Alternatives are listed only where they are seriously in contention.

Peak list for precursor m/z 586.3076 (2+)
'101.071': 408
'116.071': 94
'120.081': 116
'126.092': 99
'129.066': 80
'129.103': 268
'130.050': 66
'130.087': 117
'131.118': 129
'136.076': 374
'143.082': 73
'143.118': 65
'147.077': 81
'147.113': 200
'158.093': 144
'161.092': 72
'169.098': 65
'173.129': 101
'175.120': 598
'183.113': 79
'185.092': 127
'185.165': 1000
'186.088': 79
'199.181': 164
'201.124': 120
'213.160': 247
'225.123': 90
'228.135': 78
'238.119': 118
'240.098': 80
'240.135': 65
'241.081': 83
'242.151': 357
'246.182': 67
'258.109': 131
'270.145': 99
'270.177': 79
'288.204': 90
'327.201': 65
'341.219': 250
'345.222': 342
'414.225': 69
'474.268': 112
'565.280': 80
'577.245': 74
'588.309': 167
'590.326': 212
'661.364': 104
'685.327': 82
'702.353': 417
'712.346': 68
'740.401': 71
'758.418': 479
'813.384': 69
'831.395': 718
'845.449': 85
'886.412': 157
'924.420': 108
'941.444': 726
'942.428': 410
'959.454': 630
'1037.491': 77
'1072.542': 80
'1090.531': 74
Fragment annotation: imm. Q (101.07), y1-NH3 (158.09), y1 (175.12), a2 (185.17), b2 (213.16), int QE-H2O (240.10), int LQ (242.15), int QE (258.11), y2 (288.20), b3 (341.22), y3 (345.22), y4 (474.27), y5 (588.31), y6-NH3 (685.33), y6 (702.35), y7-H2O (813.38), y7 (831.40), y8-H2O (941.44), y8-NH3 (942.43), y8 (959.45), y9 (1072.54)
Sequence: VLQENNEGLR - 0.99
Modifications: none; Precursor error: +1.1 ppm; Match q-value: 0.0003; Order not fixed by the main ion series: none

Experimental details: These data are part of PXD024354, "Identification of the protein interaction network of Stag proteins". The origin of the sample is Homo sapiens. The sample: strain: HCT116 RAD21-mAID-mClover OsTIR1; material: chromatin-bound protein immunoprecipitate. Digestion of the proteins employed trypsin. Mass spectrometer: Q Exactive. These are deconvoluted peaks, so an ion of higher charge, the precursor included, can appear at its 1+ m/z.